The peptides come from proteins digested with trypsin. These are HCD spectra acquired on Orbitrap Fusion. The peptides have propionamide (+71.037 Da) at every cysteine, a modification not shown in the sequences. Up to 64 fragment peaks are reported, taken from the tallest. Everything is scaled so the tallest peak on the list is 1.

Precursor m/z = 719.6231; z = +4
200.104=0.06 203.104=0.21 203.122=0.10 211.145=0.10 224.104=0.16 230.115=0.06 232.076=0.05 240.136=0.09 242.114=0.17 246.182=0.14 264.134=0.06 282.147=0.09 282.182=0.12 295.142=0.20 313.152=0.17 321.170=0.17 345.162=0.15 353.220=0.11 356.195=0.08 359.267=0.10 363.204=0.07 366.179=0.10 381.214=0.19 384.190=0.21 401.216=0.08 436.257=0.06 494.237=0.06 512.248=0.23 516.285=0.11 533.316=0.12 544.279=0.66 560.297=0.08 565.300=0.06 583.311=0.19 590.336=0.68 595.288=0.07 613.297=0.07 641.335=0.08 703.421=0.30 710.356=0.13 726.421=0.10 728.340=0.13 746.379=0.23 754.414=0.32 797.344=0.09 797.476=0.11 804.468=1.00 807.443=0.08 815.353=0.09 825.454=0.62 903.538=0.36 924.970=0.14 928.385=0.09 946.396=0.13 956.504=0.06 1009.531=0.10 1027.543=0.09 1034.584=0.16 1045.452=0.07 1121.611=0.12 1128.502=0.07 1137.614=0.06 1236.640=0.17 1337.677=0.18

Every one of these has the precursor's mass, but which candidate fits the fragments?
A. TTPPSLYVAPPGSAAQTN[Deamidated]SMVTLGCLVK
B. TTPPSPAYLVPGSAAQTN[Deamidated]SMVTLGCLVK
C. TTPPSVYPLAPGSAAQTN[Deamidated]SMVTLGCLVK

C, that is, TTPPSVYPLAPGSAAQTN[Deamidated]SMVTLGCLVK.

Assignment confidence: confident
Fragment assignments: 804.47 is y7+, 590.34 is y5+, 544.28 is int. PPSVY, 903.54 is y8+, 703.42 is y6+, 746.38 is b7+, 512.25 is int. PGSAAQ, 203.10 is b2+, 384.19 is int. PGSAA, 583.31 is b6+, 381.21 is int. PPSV, 1337.68 is y12+, 242.11 is int. PGS, 313.15 is int. APGS, 1236.64 is y11+, 224.10 is int. PGS-H2O, 1034.58 is y9+, 345.16 is int. LGC, 924.97 is y18++, 246.18 is y2+, 533.32 is y4+, 282.18 is int. PLA, 1121.61 is y10+, 516.29 is y4-NH3+, 211.15 is int. PL, 1009.53 is b10-H2O+, 359.27 is y3+, 282.15 is b3-H2O+, 1027.54 is b10+, 641.34 is int. PPSVYP, 956.50 is b9+, 565.30 is b6-H2O+, 230.12 is int. QT, 200.10 is int. AQ, 436.26 is int. PLAPG, 232.08 is int. GC